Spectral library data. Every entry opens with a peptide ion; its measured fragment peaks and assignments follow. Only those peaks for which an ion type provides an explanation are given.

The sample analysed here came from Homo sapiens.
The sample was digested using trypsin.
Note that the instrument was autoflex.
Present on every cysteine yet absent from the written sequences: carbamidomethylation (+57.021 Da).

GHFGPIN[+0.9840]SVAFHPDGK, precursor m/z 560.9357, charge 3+
302.134 : 150 "y3-NH3"; 326.168 : 114 "int PIN[+0.9840]"; 399.172 : 951 "b4"; 416.215 : 487 "y4"; 435.730 : 110 "y8^2"; 455.235 : 119 "int VAFH"
479.238 : 140 "y9^2"; 496.226 : 363 "b5"; 535.256 : 116 "y5-H2O"; 553.269 : 441 "y5"; 609.309 : 495 "b6"; 641.823 : 156 "y12^2"
700.342 : 532 "y6"; 724.338 : 286 "b7"; 754.341 : 148 "y7-NH3"; 771.375 : 820 "y7"; 783.376 : 149 "a8"; 794.355 : 130 "b8-NH3"
811.373 : 999 "b8"; 870.448 : 223 "y8"; 910.432 : 132 "b9"; 981.474 : 109 "b10"; 1072.487 : 98 "y10"; 1128.556 : 115 "b11"
Confidence: 98%

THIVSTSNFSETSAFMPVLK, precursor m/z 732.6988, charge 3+
235.108 : 113 "int FS"; 239.113 : 200 "b2"; 352.196 : 299 "b3"; 354.682 : 113 "b7-H2O^2"; 451.264 : 156 "b4"; 456.316 : 999 "y4"
494.247 : 315 "b9^2"; 497.270 : 140 "y9^2"; 528.754 : 218 "b10-H2O^2"; 537.764 : 174 "b10^2"; 587.359 : 351 "y5"; 602.284 : 126 "b11^2"
621.331 : 114 "b6-H2O"; 639.345 : 291 "b6"; 643.799 : 164 "b12-H2O^2"; 652.813 : 165 "b12^2"; 726.381 : 251 "b7"; 734.422 : 655 "y6"
805.462 : 470 "y7"; 840.417 : 741 "b8"; 892.495 : 835 "y8"; 987.485 : 273 "b9"; 993.542 : 675 "y9"; 1122.580 : 129 "y10"
1209.608 : 194 "y11"
Confidence: 99%

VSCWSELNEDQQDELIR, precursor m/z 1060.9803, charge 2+
347.137 : 750 "b3"; 533.226 : 482 "b4"; 592.251 : 517 "a5"; 620.256 : 802 "b5"; 645.353 : 436 "y5"; 731.267 : 482 "b6-H2O"
749.300 : 482 "b6"; 862.375 : 709 "b7"; 884.451 : 535 "y7-NH3"; 901.474 : 999 "y7"; 976.410 : 685 "b8"; 999.487 : 883 "y8-NH3"
1051.992 : 593 "p-H2O^2"; 1105.467 : 819 "b9"; 1259.578 : 610 "y10"
Confidence: 99%